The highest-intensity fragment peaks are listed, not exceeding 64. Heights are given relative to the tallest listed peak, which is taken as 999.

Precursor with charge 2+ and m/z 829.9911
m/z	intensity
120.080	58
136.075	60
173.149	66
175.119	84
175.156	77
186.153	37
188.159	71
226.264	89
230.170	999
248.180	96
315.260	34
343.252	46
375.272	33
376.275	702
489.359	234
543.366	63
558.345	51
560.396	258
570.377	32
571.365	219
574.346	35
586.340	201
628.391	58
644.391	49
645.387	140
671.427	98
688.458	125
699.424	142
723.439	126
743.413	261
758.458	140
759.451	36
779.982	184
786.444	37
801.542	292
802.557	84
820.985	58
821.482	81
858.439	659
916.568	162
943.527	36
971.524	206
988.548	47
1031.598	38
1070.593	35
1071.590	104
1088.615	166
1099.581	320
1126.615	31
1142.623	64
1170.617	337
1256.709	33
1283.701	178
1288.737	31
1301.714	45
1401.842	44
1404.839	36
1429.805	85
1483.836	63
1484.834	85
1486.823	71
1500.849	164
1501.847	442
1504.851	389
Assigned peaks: 230.170 intact tag; 376.275 y1; 858.439 b5; 1170.617 b8; 1099.581 b7; 801.542 y5; 743.413 b4; 560.396 y3; 489.359 y2; 571.365 b2; 971.524 b6; 1283.701 b9; 1088.615 y8; 916.568 y6; 688.458 y4; 1071.590 y8-NH3; 671.427 y4-NH3; 821.482 p-NH3^2+; 1142.623 a8; 543.366 a2; 628.391 b3; 820.985 p-H2O^2+; 343.252 b1; 1031.598 y7; 943.527 a6; 315.260 a1
First choice: [TMT6plex]-LK[Succinyl]GDDLQAIK[TMT6plex]
Posterior probability: 0.90
Chemical formula: C68[13C]8H129N15[15N]2O23
Theoretical neutral mass: 1657.9656 Da
Explained intensity: 62%
Bond coverage: 9 of 9
Observed mass: 1657.968 Da

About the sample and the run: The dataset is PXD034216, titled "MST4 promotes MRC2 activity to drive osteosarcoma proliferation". Species sampled: Homo sapiens. Sample details: strain: SaOS-2; material: osteosarcoma cells; tmt mix: MST4 overexpression and empty vector control, three replicates each. enzyme=trypsin. Peptides were fragmented with HCD and the spectra were recorded on Orbitrap Fusion.